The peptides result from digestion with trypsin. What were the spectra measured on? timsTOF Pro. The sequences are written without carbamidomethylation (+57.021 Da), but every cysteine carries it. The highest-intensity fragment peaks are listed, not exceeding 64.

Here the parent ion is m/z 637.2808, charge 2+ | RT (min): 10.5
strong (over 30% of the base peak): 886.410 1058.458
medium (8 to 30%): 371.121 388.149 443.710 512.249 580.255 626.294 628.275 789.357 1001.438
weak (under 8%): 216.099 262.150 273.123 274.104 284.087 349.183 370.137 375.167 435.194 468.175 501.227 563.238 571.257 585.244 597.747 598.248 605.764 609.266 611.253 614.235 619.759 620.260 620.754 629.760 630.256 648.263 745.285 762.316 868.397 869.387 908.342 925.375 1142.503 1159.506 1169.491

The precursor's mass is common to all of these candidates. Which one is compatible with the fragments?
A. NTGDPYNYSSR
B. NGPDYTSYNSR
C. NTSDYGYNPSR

A fits best.

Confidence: confident
Fragment annotation:
| m/z | ion |
|---|---|
| 886.41 | y7 |
| 1058.46 | y9 |
| 443.71 | y7^2 |
| 626.29 | y5 |
| 628.28 | p-H2O^2 |
| 388.15 | b4 |
| 1001.44 | y8 |
| 789.36 | y6 |
| 371.12 | b4-NH3 |
| 512.25 | y4 |
| 580.26 | y10^2 |
| 370.14 | b4-H2O |
| 349.18 | y3 |
| 648.26 | b6 |
| 216.10 | b2 |
| 501.23 | y8^2 |
| 571.26 | y10-H2O^2 |
| 869.39 | y7-NH3 |
| 274.10 | TGD internal |
| 273.12 | b3 |
| 468.18 | b5-NH3 |
| 925.38 | b8 |
| 375.17 | PYN internal |
| 908.34 | b8-NH3 |
| 630.26 | b6-H2O |
| 762.32 | b7 |
| 1159.51 | y10 |
| 435.19 | y7-NH3^2 |
| 745.29 | b7-NH3 |
| 868.40 | y7-H2O |
| 262.15 | y2 |
| 609.27 | y5-NH3 |